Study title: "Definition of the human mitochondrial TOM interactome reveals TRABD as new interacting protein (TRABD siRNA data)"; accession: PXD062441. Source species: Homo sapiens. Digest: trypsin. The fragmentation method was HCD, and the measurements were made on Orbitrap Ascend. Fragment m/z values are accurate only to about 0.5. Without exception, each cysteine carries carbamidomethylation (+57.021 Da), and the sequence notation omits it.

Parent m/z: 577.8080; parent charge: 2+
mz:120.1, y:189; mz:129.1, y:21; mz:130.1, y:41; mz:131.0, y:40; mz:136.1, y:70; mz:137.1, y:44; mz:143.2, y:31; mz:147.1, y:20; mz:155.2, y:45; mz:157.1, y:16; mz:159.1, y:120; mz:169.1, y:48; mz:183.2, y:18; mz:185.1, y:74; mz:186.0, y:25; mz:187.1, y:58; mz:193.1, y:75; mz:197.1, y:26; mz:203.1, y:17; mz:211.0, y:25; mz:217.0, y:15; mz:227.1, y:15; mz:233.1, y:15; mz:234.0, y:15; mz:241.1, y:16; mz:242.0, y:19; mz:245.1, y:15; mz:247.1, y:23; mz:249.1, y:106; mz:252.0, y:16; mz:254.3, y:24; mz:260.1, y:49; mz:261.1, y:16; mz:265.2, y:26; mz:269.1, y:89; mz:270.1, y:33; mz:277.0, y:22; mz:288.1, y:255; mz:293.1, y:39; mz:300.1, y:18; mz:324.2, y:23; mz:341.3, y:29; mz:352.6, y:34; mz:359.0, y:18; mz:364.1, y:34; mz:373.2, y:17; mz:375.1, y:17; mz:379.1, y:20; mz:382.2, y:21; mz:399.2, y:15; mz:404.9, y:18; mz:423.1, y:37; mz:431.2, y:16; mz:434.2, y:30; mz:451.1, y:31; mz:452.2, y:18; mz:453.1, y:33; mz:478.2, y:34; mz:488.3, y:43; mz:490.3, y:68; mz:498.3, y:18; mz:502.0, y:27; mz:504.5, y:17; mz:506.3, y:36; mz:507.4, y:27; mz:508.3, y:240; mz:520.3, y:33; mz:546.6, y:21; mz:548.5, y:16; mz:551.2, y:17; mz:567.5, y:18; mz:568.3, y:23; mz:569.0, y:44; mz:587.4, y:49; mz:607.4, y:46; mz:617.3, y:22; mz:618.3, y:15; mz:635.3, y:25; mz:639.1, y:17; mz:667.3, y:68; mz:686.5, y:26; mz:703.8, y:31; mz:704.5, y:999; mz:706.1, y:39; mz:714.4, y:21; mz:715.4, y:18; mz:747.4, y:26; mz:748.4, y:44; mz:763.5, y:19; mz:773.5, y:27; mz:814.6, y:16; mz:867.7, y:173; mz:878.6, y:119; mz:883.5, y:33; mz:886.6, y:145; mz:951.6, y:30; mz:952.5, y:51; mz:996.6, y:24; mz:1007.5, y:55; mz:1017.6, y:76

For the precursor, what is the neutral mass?
M = (m/z − 1.00728) × 2 = 1153.601 Da.

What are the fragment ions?
155.2 = y(1)+ +K[Label:13C(6)15N(2)] | 254.3 = y(2)+ +V | 341.3 = y(3)+ +S | 488.3 = y(4)+ +F | 587.4 = y(5)+ +V | 773.5 = y(7)+ +AD | 886.6 = y(8)+ +L | 1017.6 = y(9)+ +M | 269.1 = b(2)+ +HM | 382.2 = b(3)+ +L | 568.3 = b(5)+ +AD | 667.3 = b(6)+ +V | 324.2 = y(3)-NH3+ | 364.1 = b(3)-H2O+ | 883.5 = b(8)-H2O+ | 120.1 = imm(F)

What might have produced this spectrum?
HMLADVFSVK[Label:13C(6)15N(2)]
Probability: 99%

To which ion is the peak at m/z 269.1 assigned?
m/z 269.1: b(2)+, the first 2 residues (HM), charge 1+.

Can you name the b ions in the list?
b2, b3, b5 and b6.